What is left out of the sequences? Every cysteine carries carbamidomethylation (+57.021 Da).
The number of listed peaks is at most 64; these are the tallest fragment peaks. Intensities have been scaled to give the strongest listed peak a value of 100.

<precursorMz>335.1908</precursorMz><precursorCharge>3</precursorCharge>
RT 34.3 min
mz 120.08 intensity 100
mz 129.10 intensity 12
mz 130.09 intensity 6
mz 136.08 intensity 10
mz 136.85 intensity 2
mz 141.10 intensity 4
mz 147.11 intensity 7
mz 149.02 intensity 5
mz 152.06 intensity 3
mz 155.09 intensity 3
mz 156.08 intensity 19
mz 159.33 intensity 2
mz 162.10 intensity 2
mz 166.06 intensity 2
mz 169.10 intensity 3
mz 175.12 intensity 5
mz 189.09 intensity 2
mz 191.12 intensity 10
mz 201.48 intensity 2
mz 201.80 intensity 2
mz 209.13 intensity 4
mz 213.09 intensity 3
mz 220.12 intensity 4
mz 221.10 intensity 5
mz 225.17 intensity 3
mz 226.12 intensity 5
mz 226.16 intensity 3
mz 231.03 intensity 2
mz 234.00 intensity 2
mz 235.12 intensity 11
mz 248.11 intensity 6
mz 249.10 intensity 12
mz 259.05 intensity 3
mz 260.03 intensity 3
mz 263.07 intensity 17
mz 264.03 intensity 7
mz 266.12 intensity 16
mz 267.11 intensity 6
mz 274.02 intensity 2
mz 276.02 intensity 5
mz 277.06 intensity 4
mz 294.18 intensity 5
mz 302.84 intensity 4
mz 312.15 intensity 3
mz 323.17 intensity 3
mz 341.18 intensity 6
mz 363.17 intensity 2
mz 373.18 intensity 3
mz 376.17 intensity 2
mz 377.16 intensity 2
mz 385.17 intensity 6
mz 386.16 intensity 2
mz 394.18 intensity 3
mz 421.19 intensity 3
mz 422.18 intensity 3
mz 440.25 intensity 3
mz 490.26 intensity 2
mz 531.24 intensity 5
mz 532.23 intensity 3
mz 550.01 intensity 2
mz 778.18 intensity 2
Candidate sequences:
1. KPDVGNVFK (highly likely, 95%)
Modified residues: none
Theoretical neutral mass: 1002.5498 Da
Error: +0.7 ppm
Intensity explained: 39%
Cleavages seen: 5 of 8
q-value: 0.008
Order taken from the database: K1-P2, G5-V7
Matched peaks:
147.11: y1
294.18: y2
226.16: b2
341.18: b3
440.25: b4
129.10: y1-H2O
130.09: y1-NH3
490.26: y4-NH3
209.13: b2-NH3
323.17: b3-H2O
312.15: PDV internal
120.08: immonium F

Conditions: The study covers Lodderomyces parapsilosis and Planoprotostelium fungivorum. Sample details: material: amoeba trophozoite cytoplasmic granules; medium: 2 mM phosphate buffer with Candida parapsilosis as food; extract: 2% acetic acid extract of membrane pellet, 10 kDa concentrated. Digest: trypsin. Spectrometer: Q Exactive HF.